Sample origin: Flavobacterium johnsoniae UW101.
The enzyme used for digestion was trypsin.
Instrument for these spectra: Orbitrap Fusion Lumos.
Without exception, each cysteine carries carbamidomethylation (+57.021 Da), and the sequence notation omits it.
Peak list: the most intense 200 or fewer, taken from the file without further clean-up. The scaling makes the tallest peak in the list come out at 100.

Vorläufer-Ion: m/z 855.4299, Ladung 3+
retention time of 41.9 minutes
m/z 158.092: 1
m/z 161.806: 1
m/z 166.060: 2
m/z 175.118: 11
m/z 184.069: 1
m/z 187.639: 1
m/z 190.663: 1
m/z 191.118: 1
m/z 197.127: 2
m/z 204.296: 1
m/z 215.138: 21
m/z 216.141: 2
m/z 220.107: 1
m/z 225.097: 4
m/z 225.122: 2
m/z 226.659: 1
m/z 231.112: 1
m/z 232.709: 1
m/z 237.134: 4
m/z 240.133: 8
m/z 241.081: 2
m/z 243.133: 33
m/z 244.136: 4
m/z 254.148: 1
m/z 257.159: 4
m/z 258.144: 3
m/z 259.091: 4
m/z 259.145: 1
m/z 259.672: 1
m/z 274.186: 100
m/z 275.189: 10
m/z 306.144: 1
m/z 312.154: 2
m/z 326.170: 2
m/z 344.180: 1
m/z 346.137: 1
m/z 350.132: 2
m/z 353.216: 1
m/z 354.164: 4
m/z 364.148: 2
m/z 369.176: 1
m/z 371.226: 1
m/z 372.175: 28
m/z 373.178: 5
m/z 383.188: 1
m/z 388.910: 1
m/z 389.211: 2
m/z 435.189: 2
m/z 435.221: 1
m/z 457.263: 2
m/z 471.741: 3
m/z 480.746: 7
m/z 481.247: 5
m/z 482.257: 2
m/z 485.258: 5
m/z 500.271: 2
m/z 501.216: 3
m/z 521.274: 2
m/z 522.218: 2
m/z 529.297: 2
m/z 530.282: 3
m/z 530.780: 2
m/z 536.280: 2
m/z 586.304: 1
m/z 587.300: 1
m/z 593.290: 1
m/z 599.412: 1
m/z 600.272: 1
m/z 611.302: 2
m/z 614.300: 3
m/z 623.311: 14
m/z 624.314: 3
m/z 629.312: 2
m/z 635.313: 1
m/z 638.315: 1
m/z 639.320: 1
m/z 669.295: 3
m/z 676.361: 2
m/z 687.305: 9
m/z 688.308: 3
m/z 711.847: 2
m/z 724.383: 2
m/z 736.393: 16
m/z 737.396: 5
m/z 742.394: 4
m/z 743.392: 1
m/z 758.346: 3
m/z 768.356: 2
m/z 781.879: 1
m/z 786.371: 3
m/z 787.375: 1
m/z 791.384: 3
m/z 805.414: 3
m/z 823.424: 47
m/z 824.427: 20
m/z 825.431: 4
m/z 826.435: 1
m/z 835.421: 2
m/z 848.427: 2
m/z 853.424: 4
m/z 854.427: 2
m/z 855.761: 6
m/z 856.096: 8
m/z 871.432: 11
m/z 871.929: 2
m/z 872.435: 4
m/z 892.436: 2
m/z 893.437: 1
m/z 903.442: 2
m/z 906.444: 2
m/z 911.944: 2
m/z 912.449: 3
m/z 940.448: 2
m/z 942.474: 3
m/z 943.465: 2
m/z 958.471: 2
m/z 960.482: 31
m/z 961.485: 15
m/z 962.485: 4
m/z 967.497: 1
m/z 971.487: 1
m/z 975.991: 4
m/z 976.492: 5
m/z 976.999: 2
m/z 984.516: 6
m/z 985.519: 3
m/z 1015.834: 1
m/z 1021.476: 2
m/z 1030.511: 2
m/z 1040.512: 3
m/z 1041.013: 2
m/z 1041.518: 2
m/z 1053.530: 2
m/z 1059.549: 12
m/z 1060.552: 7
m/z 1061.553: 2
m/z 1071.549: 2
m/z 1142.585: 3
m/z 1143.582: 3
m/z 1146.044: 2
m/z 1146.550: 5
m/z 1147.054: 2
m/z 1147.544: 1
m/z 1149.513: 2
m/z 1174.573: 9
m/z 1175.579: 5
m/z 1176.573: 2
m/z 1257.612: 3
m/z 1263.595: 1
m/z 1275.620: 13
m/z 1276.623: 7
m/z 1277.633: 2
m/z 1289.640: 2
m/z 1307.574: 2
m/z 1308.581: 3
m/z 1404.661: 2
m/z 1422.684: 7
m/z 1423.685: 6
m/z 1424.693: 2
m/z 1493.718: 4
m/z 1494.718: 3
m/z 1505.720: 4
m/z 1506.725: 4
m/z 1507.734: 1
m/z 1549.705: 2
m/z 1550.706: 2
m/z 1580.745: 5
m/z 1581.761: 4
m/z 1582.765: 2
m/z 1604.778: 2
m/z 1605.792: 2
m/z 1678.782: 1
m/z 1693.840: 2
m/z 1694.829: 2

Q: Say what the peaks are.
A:
175.12	y1
274.19	y2
389.21	y3
536.28	y4
623.31	y5
312.15	y5++
736.39	y6
823.42	y7
960.48	y8
480.75	y8++
1059.55	y9
530.28	y9++
1174.57	y10
1275.62	y11
638.32	y11++
1422.68	y12
711.85	y12++
1493.72	y13
1580.75	y14
1693.84	y15
911.94	y16++
975.99	y17++
1040.51	y18++
243.13	b2
372.18	b3
485.26	b4
614.30	b5
742.39	b6
871.43	b7
984.52	b8
1071.55	b9
1142.59	b10
1289.64	b11
1505.72	b13
1604.78	b14
971.49	b17++
1146.04	b20++
158.09	y1-NH3
257.16	y2-NH3
805.41	y7-H2O
942.47	y8-H2O
943.47	y8-NH3
471.74	y8-H2O++
521.27	y9-H2O++
1257.61	y11-H2O
629.31	y11-H2O++
1404.66	y12-H2O
781.88	y14-H2O++
903.44	y16-NH3++
225.12	b2-H2O
354.16	b3-H2O
724.38	b6-H2O
853.42	b7-H2O
967.50	b8-NH3
1053.53	b9-H2O
906.44	b16-NH3++
215.14	a2
344.18	a3
457.26	a4
586.30	a5
225.10	int(HS)
237.13	int(VH)
240.13	int(EK-H2O)
241.08	int(EE-H2O)
258.14	int(EK)
259.09	int(EE)
306.14	int(SAF)
346.14	int(FTD-H2O)
350.13	int(SFD)
353.22	int(LEK-H2O)
364.15	int(FTD)
371.23	int(LEK)
435.22	int(SLSF)
500.27	int(ELEK)
501.22	int(EELE)
216.14	a2 iso1
244.14	b2 iso1
259.15	int(EK) iso1
275.19	y2 iso1
373.18	b3 iso1
481.25	y8++ iso1
530.78	y9++ iso1
624.31	y5 iso1
737.40	y6 iso1
743.39	b6 iso1
824.43	y7 iso1
825.43	y7 iso2
826.44	y7 iso3
854.43	b7-H2O iso1
872.44	b7 iso1
912.45	y16++ iso1
961.49	y8 iso1
962.49	y8 iso2
976.49	y17++ iso1
977.00	y17++ iso2
985.52	b8 iso1
1041.01	y18++ iso1
1041.52	y18++ iso2
1060.55	y9 iso1
1061.55	y9 iso2
1143.58	b10 iso1
1146.55	b20++ iso1
1147.05	b20++ iso2
1175.58	y10 iso1
1176.57	y10 iso2
1276.62	y11 iso1
1277.63	y11 iso2
1423.69	y12 iso1
1424.69	y12 iso2
1494.72	y13 iso1
1506.73	b13 iso1
1507.73	b13 iso2
1581.76	y14 iso1
1582.77	y14 iso2
1605.79	b14 iso1
1694.83	y15 iso1

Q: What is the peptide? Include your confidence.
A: LEELEKELSAFTDVHSLSFDVR
Confidence: 99%